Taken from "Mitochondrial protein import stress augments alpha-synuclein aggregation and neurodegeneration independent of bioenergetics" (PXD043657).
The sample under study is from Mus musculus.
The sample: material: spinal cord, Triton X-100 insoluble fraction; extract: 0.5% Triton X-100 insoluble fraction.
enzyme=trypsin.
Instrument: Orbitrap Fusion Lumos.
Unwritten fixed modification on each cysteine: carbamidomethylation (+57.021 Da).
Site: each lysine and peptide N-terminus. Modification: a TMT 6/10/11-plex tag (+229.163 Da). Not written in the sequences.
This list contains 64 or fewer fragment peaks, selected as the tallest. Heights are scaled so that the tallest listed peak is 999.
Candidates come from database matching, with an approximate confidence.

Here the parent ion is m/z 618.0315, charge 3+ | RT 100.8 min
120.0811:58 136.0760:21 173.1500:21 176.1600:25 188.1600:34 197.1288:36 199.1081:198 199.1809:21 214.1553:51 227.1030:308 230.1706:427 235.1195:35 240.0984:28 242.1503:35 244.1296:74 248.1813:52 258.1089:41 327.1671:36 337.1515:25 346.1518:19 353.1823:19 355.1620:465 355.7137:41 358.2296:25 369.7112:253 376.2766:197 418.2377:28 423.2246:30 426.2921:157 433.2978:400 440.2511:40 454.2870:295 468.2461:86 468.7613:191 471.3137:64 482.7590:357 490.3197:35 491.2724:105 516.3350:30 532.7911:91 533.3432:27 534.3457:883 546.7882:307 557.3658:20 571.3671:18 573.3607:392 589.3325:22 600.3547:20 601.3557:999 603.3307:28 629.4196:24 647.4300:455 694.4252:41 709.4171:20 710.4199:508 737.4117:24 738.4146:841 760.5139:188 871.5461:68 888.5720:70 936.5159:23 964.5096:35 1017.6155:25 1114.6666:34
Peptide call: unknown